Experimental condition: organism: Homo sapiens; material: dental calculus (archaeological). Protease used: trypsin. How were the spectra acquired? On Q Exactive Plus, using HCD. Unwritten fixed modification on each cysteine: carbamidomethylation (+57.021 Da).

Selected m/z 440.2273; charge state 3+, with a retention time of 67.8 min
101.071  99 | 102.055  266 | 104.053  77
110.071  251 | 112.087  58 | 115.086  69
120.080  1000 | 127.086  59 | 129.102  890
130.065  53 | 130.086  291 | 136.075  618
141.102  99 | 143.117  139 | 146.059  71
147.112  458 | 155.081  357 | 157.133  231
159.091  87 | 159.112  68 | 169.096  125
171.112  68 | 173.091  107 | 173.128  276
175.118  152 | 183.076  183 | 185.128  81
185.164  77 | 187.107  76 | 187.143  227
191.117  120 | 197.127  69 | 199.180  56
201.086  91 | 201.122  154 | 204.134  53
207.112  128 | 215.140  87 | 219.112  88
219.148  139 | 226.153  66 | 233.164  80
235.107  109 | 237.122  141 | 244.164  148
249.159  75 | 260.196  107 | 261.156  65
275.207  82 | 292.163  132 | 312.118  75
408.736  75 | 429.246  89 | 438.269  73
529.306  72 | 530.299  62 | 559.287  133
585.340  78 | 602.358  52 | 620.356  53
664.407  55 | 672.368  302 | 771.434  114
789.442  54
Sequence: EAEAFVSFYKK (prob. 99%)
Calculated mass: 1317.6605 Da
Precursor mass error: -0.3 ppm
Matched intensity: 47%
Cleavages seen: 7 of 10
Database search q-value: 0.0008
Observed mass: 1317.660 Da
Peak assignments: a(1) 102.055; Imm-F 120.080; y(1)-H2O 129.102; y(1)-NH3 130.086; Imm-Y 136.075; y(1) 147.112; a(2) 173.091; b(2)-H2O 183.076; b(2) 201.086; y(2) 275.207; b(3)-H2O 312.118; y(3) 438.269; y(4) 585.340; y(5) 672.368; y(6) 771.434